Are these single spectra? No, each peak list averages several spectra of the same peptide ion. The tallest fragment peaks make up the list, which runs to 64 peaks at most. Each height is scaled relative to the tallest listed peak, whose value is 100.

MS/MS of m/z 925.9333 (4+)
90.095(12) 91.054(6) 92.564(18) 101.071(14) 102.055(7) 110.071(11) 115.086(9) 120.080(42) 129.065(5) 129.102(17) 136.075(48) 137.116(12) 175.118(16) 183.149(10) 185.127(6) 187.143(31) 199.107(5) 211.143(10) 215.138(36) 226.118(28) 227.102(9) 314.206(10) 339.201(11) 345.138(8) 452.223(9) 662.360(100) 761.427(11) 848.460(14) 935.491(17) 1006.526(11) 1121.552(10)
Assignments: y5 662.360, imm(Y) 136.075, imm(F) 120.080, b2 215.138, a2 187.143, int. PQ 226.118, y8 935.491, y1 175.118, y7 848.460, imm(Q) 101.071, int. PQL 339.201, y6 761.427, y9 1006.526, int. PL-CO 183.149, y10 1121.552, b3 314.206, int. PL 211.143, y3 452.223, int. PE 227.102, imm(E) 102.055, int. PE-CO 199.107
Top hit: TLVYCSEGSPEGFNPQLFTSGTTYDASSVPLYNR
Conf.: 90%
Elemental formula: C164H242N40O56S | Explained intensity: 81% | From protein: Dipeptide-binding protein (dppA, P23847) | Residues: 30-63

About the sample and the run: Organism: Escherichia coli. Fragmentation technique: HCD.